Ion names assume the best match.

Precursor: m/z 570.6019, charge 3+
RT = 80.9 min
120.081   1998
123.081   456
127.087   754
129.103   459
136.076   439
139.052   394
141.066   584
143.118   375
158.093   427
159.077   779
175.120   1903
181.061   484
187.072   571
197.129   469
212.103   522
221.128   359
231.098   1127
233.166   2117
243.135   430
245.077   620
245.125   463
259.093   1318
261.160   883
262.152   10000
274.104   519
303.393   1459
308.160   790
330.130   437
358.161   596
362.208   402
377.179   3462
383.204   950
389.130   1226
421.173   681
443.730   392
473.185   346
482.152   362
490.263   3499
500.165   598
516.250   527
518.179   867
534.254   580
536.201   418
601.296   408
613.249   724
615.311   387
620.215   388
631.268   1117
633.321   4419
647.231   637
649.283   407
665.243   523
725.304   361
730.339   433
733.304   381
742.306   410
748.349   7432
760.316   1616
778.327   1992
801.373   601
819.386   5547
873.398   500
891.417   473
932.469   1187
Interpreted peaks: 262.152 = y2; 748.349 = y6; 819.386 = y7; 633.321 = y5; 490.263 = y4; 377.179 = y3; 233.166 = a2; 120.081 = imm. F; 778.327 = b7; 175.120 = y1; 760.316 = b7-H2O; 259.093 = int. DE[+14.0157]; 389.130 = int. TGDD; 932.469 = y8; 231.098 = int. DE[+14.0157]-CO; 631.268 = b6-H2O; 261.160 = b2; 308.160 = y5-H2O++; 159.077 = int. TG; 421.173 = int. FTGD; 245.077 = int. DE; 801.373 = y7-H2O; 358.161 = int. DEL; 141.066 = int. TG-H2O; 534.254 = b5; 187.072 = int. AD; 516.250 = b5-H2O; 274.104 = int. TGD; 873.398 = b8-H2O; 891.417 = b8; 245.125 = y2-NH3; 330.130 = int. ADE[+14.0157]; 730.339 = y6-H2O; 243.135 = int. EL; 158.093 = y1-NH3; 649.283 = b6; 362.208 = b3; 615.311 = y5-H2O; 473.185 = int. DDEL
Leading candidate: IFTGDDELADE[+14.0157]LDSR 90%
Chemical formula: C72H112N18O30; Monoisotopic mass: 1708.7792 Da; Mass error: +2.7 ppm; Intensity explained: 82%; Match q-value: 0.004

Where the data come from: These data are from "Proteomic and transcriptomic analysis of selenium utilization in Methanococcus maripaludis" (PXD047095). Origin (species): Methanococcus maripaludis. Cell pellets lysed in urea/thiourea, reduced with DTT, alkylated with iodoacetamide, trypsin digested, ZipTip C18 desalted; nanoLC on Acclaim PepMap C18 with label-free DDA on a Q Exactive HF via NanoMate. Sample details: strain: JJ (DSM 2067); genome: CP026606; material: cells; medium: McSe medium. The digesting enzyme was trypsin. How were the ions fragmented? By HCD.